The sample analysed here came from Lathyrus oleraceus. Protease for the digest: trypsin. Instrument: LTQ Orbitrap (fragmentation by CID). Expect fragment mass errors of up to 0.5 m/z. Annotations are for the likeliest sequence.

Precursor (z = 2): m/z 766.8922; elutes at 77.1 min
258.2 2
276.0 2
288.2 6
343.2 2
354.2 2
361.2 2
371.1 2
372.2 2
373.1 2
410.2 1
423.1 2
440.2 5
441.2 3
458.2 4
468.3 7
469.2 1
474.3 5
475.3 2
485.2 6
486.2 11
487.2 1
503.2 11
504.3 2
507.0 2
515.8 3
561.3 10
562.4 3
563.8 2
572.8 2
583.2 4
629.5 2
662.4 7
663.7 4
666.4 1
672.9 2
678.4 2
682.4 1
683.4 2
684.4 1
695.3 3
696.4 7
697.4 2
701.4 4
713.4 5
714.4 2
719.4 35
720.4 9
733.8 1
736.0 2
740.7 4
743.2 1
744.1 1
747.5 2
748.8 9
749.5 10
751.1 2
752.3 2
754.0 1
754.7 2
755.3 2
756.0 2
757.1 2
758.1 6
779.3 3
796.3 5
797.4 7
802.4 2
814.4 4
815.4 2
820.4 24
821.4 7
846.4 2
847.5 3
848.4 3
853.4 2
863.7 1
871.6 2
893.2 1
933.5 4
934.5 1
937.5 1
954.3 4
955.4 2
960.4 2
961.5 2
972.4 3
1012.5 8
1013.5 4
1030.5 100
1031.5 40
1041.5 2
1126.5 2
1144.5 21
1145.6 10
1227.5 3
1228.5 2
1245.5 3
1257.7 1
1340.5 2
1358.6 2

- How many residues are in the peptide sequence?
  The peptide is 15 residues long.

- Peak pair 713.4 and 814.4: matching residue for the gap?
  The separation is 101.0, consistent with threonine (T) at residue mass 101.0.

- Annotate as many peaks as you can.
  258.2	b3-H2O
288.2	y2
361.2	a4
371.1	b4-H2O
474.3	y4
485.2	b5-H2O
486.2	b5-NH3
487.2	b5-NH3 isotope
503.2	b5
504.3	b5 isotope
515.8	y10++
561.3	y5
562.4	y5 isotope
583.2	b6-NH3
662.4	y6
695.3	b7-H2O
696.4	b7-NH3
697.4	b7-NH3 isotope
713.4	b7
714.4	b7 isotope
719.4	y7
720.4	y7 isotope
758.1	parent-H2O++
796.3	b8-H2O
797.4	b8-NH3
802.4	y8-H2O
814.4	b8
815.4	b8 isotope
820.4	y8
821.4	y8 isotope
933.5	y9
934.5	y9 isotope
972.4	b10
1012.5	y10-H2O
1030.5	y10
1031.5	y10 isotope
1144.5	y11
1145.6	y11 isotope
1227.5	b13-H2O
1245.5	b13

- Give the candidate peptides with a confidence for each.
  MGSLNPLTGTSGEIR (firm)

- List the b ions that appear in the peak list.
  b5, b7, b8, b10 and b13.